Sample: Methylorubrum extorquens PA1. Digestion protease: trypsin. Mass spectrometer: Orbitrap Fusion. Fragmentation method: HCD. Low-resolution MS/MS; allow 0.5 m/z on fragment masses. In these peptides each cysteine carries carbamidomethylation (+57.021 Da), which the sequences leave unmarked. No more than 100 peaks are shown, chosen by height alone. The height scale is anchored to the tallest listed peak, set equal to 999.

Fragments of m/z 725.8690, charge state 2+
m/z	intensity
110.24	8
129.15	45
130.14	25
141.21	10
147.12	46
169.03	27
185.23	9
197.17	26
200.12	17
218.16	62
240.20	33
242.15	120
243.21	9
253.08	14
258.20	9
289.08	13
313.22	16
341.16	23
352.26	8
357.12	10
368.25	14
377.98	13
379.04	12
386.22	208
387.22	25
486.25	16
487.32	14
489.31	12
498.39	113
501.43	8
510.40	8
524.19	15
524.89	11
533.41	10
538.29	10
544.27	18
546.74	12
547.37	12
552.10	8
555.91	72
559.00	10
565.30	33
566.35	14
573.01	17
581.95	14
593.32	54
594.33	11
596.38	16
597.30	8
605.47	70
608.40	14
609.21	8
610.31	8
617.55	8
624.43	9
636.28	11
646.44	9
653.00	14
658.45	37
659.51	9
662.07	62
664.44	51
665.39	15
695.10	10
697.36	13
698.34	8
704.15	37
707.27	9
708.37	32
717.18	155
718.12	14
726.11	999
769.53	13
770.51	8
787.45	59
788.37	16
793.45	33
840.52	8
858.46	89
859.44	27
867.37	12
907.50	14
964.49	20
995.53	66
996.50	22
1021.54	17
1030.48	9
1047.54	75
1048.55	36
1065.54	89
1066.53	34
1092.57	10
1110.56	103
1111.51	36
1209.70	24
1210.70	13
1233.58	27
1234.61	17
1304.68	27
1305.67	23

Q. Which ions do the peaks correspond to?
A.
y1 +K	147.12
y2 +A	218.16
y3 +A	289.08
y4 +P	386.22
y5 +T	487.32
y6 +G	544.27
y7 +N	658.45
y8 +E	787.45
y9 +A	858.46
y10 +H	995.53
y10²⁺	498.39
y11 +D	1110.56
y11²⁺	555.91
y12 +V	1209.70
y12²⁺	605.47
y13²⁺ +L	662.07
y14²⁺ +A	697.36
b3 +GAL	242.15
b4 +V	341.16
b6 +DH	593.32
b7 +A	664.44
b8 +E	793.45
b9 +N	907.50
b10 +G	964.49
b11 +T	1065.54
b13 +PA	1233.58
b14 +A	1304.68
y2-H2O	200.12
y4-H2O	368.25
y9-H2O	840.52
y11-H2O	1092.57
b7-H2O	646.44
b11-H2O	1047.54
a4	313.22
a6	565.30
precursor-H2O²⁺	717.18
immonium H	110.24
y4 M+1	387.22
b6 M+1	594.33
y7 M+1	659.51
b7 M+1	665.39
y8 M+1	788.37
y9 M+1	859.44
y10 M+1	996.50
b11 M+1	1066.53
y11 M+1	1111.51
y12 M+1	1210.70
b13 M+1	1234.61

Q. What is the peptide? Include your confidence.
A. GALVDHAENGTPAAK [0.99]

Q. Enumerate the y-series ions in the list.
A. y1, y2, y3, y4, y5, y6, y7, y8, y9, y10, y11, y12, y13 and y14.

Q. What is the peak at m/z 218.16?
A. The ion at m/z 218.16 is y2, corresponding to the last 2 residues (AK), charge 1+.

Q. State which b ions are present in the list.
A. b3, b4, b6, b7, b8, b9, b10, b11, b13 and b14.